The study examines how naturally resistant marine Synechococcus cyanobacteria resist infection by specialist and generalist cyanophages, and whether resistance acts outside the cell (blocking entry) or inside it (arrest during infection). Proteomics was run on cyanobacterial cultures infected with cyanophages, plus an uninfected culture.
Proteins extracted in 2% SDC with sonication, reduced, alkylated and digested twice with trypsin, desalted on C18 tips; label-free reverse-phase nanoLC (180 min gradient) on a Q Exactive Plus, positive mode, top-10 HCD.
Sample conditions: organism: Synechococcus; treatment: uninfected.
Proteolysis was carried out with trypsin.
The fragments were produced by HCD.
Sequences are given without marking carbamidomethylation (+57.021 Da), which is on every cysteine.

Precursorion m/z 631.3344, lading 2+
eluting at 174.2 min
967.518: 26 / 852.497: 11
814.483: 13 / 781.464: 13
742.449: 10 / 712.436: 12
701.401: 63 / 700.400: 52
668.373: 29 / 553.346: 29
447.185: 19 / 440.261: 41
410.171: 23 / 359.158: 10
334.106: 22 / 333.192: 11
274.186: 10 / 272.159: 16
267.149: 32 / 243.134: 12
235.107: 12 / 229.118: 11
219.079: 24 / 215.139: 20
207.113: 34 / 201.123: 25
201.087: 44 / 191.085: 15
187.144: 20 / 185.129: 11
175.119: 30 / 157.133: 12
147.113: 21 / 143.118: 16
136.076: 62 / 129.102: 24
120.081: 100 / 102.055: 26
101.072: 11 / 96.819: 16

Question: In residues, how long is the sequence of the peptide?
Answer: A total of 11 residues.

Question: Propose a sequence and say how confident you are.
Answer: FFDALDLPPAR
Confidence in the match: almost certain, 99%

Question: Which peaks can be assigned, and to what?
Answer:
  120.081 F immonium
  175.119 y1
  267.149 a2
  410.171 b3
  440.261 y4
  553.346 y5
  668.373 y6
  781.464 y7
  852.497 y8
  967.518 y9

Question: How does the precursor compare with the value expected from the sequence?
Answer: The calculated value is m/z 631.3324, and the resulting error is +3.1 ppm.

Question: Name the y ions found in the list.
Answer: y1, y4, y5, y6, y7, y8 and y9.

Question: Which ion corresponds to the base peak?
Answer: Assignment for m/z 120.081: F immonium, i.e. the immonium ion of phenylalanine.

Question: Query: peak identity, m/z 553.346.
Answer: m/z: 553.346 | Ion: y5 | Description: the last 5 residues (LPPAR), charge 1+